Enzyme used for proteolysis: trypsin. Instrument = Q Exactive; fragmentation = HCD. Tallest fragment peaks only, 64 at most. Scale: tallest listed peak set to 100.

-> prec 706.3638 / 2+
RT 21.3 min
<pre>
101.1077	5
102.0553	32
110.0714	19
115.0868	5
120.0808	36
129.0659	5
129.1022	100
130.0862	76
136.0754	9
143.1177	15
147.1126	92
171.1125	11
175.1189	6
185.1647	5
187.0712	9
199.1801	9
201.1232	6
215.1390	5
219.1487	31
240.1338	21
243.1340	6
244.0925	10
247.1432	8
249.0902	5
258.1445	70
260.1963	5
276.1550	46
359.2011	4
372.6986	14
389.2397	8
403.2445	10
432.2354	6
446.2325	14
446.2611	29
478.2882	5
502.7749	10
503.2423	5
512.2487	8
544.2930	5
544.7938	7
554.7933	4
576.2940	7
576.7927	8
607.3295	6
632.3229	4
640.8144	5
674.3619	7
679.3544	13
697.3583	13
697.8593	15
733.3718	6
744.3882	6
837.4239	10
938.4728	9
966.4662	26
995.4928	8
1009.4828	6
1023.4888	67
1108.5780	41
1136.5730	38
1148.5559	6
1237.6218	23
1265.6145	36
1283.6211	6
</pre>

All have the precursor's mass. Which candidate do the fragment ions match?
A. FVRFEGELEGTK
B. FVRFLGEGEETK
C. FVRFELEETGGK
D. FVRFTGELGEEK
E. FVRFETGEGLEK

Pick E, FVRFETGEGLEK.

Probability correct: 99%
Fragment annotation:
147.1126	y1
276.1550	y2
389.2397	y3
446.2611	y4
632.3229	y6
733.3718	y7
1009.4828	y9
247.1432	b2
403.2445	b3
679.3544	b5
837.4239	b7
966.4662	b8
1023.4888	b9
512.2487	b9 2+
1136.5730	b10
1265.6145	b11
129.1022	y1-H2O
130.0862	y1-NH3
258.1445	y2-H2O
1148.5559	y10-NH3
503.2423	b9-H2O 2+
219.1487	a2
938.4728	a8
995.4928	a9
1108.5780	a10
1237.6218	a11
697.3583	precursor-H2O 2+
143.1177	int GL-CO
171.1125	int GL
187.0712	int GE
215.1390	int LE-CO
243.1340	int LE
244.0925	int GEG
101.1077	immonium K
102.0553	immonium E
120.0808	immonium F
697.8593	precursor-H2O 2+ iso1